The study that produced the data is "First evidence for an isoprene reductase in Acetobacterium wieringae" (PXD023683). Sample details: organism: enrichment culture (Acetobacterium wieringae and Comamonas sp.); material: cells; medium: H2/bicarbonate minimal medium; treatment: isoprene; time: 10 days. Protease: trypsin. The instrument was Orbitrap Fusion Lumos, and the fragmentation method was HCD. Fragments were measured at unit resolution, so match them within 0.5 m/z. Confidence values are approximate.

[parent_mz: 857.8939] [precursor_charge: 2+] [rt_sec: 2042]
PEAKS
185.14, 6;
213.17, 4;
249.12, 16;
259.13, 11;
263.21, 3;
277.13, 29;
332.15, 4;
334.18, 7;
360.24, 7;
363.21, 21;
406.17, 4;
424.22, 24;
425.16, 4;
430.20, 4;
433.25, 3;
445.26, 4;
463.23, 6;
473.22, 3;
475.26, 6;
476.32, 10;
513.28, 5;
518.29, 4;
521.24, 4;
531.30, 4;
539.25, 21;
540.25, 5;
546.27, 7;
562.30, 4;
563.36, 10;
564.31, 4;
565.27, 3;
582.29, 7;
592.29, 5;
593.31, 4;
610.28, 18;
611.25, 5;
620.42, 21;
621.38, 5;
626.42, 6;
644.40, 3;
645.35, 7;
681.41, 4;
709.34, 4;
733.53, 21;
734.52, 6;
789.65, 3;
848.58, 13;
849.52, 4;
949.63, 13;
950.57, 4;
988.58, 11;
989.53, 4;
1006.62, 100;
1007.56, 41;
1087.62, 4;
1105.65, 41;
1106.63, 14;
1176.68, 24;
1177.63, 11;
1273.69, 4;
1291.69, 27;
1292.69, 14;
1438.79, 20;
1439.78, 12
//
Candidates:
1) M[Oxidation]EFDAVGTDLGSISEK | high, 99%
Modifications: oxidation on M1
Theoretical neutral mass: 1713.7767 Da
Precursor error: -2.0 ppm
Matched intensity: 85%
Cleavages seen: 12 of 15
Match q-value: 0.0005
Precursor neutral mass: 1713.773 Da
Stretches of unproven order: M1-E2, S14-K16
Assigned peaks:
  249.12 a2
  259.13 b2-H2O
  277.13 b2
  363.21 y3
  406.17 b3-H2O
  424.22 b3
  425.16 b3 13C
  475.26 y9^2+
  476.32 y4
  521.24 b4-H2O
  539.25 b4
  540.25 b4 13C
  546.27 y5-NH3
  563.36 y5
  564.31 y5 13C
  582.29 a5
  592.29 b5-H2O
  610.28 b5
  611.25 b5 13C
  620.42 y6
  621.38 y6 13C
  681.41 a6
  709.34 b6
  733.53 y7
  734.52 y7 13C
  848.58 y8
  849.52 y8 13C
  949.63 y9
  950.57 y9 13C
  988.58 y10-H2O
  1006.62 y10
  1007.56 y10 13C
  1087.62 y11-H2O
  1105.65 y11
  1106.63 y11 13C
  1176.68 y12
  1177.63 y12 13C
  1273.69 y13-H2O
  1291.69 y13
  1292.69 y13 13C
  1438.79 y14